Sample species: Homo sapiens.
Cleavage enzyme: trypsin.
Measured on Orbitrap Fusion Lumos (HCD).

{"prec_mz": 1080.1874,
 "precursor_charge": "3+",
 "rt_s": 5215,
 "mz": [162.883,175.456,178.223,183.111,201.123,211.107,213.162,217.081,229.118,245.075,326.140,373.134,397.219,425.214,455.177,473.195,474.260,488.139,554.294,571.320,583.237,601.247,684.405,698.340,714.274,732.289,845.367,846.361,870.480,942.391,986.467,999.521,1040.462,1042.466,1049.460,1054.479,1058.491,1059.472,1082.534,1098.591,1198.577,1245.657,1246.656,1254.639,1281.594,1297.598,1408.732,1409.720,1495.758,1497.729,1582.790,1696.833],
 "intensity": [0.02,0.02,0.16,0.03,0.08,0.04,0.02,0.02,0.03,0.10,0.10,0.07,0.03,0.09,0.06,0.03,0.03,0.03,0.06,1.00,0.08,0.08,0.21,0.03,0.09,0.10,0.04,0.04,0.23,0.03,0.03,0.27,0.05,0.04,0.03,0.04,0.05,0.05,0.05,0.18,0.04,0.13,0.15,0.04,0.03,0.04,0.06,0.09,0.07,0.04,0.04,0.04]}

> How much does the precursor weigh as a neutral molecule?
3237.540 Da, where the mass equals 3 times (m/z − 1.00728).

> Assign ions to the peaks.
m/z 474.260: y4
m/z 571.320: y5
m/z 684.405: y6
m/z 870.480: y7
m/z 999.521: y8
m/z 1098.591: y9
m/z 1245.657: y10
m/z 1408.732: y11
m/z 1495.758: y12
m/z 1582.790: y13
m/z 1696.833: y14
m/z 229.118: b2
m/z 473.195: b4
m/z 601.247: b5
m/z 732.289: b6
m/z 845.367: b7
m/z 1058.491: b9
m/z 554.294: y5-NH3
m/z 1082.534: y17-NH3^2
m/z 211.107: b2-H2O
m/z 326.140: b3-H2O
m/z 455.177: b4-H2O
m/z 583.237: b5-H2O
m/z 714.274: b6-H2O
m/z 942.391: b8-NH3
m/z 1040.462: b9-H2O
m/z 201.123: a2
m/z 217.081: int. DE-CO
m/z 245.075: int. DE
m/z 373.134: int. DEQ
m/z 425.214: int. PNNV
m/z 1246.656: y10 M+1

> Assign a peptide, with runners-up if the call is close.
EVDEQMLNVQNK[GG]NSSYFVEWIPNNVK, probability 99%

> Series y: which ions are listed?
y4, y5, y6, y7, y8, y9, y10, y11, y12, y13 and y14.